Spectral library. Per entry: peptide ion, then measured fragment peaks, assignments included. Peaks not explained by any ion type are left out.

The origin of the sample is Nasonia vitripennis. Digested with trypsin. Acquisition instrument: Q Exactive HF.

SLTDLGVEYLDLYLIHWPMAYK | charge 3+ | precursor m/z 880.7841
mass_to_charge: 1321.671, y: 31, id: y10
mass_to_charge: 1158.608, y: 25, id: y9
mass_to_charge: 1056.540, y: 33, id: y17^2 13C
mass_to_charge: 1056.032, y: 20, id: y17^2
mass_to_charge: 1045.531, y: 30, id: y8
mass_to_charge: 978.486, y: 26, id: b9
mass_to_charge: 977.997, y: 20, id: y15^2
mass_to_charge: 932.443, y: 50, id: y7
mass_to_charge: 913.473, y: 20, id: y14^2
mass_to_charge: 795.386, y: 49, id: y6
mass_to_charge: 609.304, y: 52, id: y5
mass_to_charge: 417.200, y: 21, id: b4
mass_to_charge: 399.182, y: 21, id: b4-H2O
mass_to_charge: 286.141, y: 24, id: internal DLG
mass_to_charge: 201.124, y: 100, id: b2
Match confidence: high, 99%

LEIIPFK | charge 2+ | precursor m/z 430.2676
mass_to_charge: 746.448, y: 2, id: y6
mass_to_charge: 617.400, y: 6, id: y5
mass_to_charge: 504.317, y: 5, id: y4
mass_to_charge: 391.233, y: 53, id: y3
mass_to_charge: 373.223, y: 2, id: y3-H2O
mass_to_charge: 356.217, y: 3, id: b3
mass_to_charge: 294.180, y: 13, id: y2
mass_to_charge: 276.171, y: 2, id: y2-H2O
mass_to_charge: 245.128, y: 7, id: internal PF
mass_to_charge: 243.133, y: 22, id: b2
mass_to_charge: 227.175, y: 3, id: internal II
mass_to_charge: 217.133, y: 5, id: internal PF-CO
mass_to_charge: 215.138, y: 32, id: a2
mass_to_charge: 211.144, y: 1, id: internal IP
mass_to_charge: 199.180, y: 6, id: internal II-CO
mass_to_charge: 183.149, y: 1, id: internal IP-CO
mass_to_charge: 147.112, y: 14, id: y1
mass_to_charge: 130.086, y: 4, id: y1-NH3
mass_to_charge: 129.102, y: 15, id: y1-H2O
mass_to_charge: 120.081, y: 11, id: immonium F
mass_to_charge: 102.055, y: 4, id: immonium E
mass_to_charge: 86.097, y: 100, id: immonium L/I
mass_to_charge: 84.081, y: 7, id: immonium K-NH3
mass_to_charge: 84.045, y: 2, id: immonium E-H2O
mass_to_charge: 70.066, y: 6, id: immonium P
Match confidence: high, 99%

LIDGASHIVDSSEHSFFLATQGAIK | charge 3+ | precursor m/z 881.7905
mass_to_charge: 1324.636, y: 43, id: b13
mass_to_charge: 1209.098, y: 67, id: y23^2
mass_to_charge: 1182.656, y: 82, id: y11
mass_to_charge: 1128.565, y: 37, id: b21^2
mass_to_charge: 1095.621, y: 73, id: y10
mass_to_charge: 1087.542, y: 55, id: y20^2
mass_to_charge: 1044.533, y: 43, id: y19^2 13C
mass_to_charge: 1044.030, y: 29, id: y19^2
mass_to_charge: 1021.533, y: 46, id: b10
mass_to_charge: 978.481, y: 49, id: b18^2
mass_to_charge: 948.554, y: 74, id: y9
mass_to_charge: 921.937, y: 38, id: b17^2
mass_to_charge: 918.956, y: 28, id: y17^2
mass_to_charge: 839.398, y: 38, id: b16-H2O^2
mass_to_charge: 811.916, y: 28, id: y15^2
mass_to_charge: 807.432, y: 33, id: b8
mass_to_charge: 774.868, y: 43, id: b15^2
mass_to_charge: 768.396, y: 51, id: y14^2
mass_to_charge: 731.355, y: 44, id: b14^2
mass_to_charge: 694.353, y: 32, id: b7
mass_to_charge: 688.395, y: 59, id: y7
mass_to_charge: 388.254, y: 27, id: y4
mass_to_charge: 260.196, y: 32, id: y2
mass_to_charge: 227.175, y: 30, id: b2
mass_to_charge: 199.180, y: 100, id: a2
Match confidence: fairly high, 90%

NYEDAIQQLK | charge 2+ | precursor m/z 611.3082
mass_to_charge: 944.503, y: 27, id: y8
mass_to_charge: 815.458, y: 31, id: y7
mass_to_charge: 516.311, y: 8, id: y4
mass_to_charge: 407.153, y: 8, id: b3
mass_to_charge: 278.113, y: 16, id: b2
mass_to_charge: 260.197, y: 9, id: y2
mass_to_charge: 250.118, y: 53, id: a2
mass_to_charge: 147.112, y: 33, id: y1
mass_to_charge: 136.075, y: 93, id: immonium Y
mass_to_charge: 130.086, y: 16, id: y1-NH3
mass_to_charge: 129.102, y: 74, id: y1-H2O
mass_to_charge: 102.055, y: 23, id: immonium E
mass_to_charge: 88.040, y: 34, id: immonium D
mass_to_charge: 87.056, y: 8, id: a1
mass_to_charge: 86.097, y: 100, id: immonium L/I
Match confidence: high, 99%

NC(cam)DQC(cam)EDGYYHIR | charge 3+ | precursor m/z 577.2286
mass_to_charge: 1212.492, y: 11, id: y9
mass_to_charge: 1052.478, y: 11, id: y8
mass_to_charge: 923.432, y: 34, id: y7
mass_to_charge: 808.411, y: 49, id: y6
mass_to_charge: 751.375, y: 85, id: y5
mass_to_charge: 662.268, y: 13, id: y10-NH3^2
mass_to_charge: 588.323, y: 47, id: y4
mass_to_charge: 425.260, y: 43, id: y3
mass_to_charge: 404.705, y: 13, id: y6^2
mass_to_charge: 404.122, y: 26, id: internal C(cam)DQ
mass_to_charge: 288.202, y: 13, id: y2
mass_to_charge: 175.119, y: 86, id: y1
mass_to_charge: 136.075, y: 100, id: immonium Y
mass_to_charge: 133.043, y: 25, id: immonium C(cam)
Match confidence: high, 99%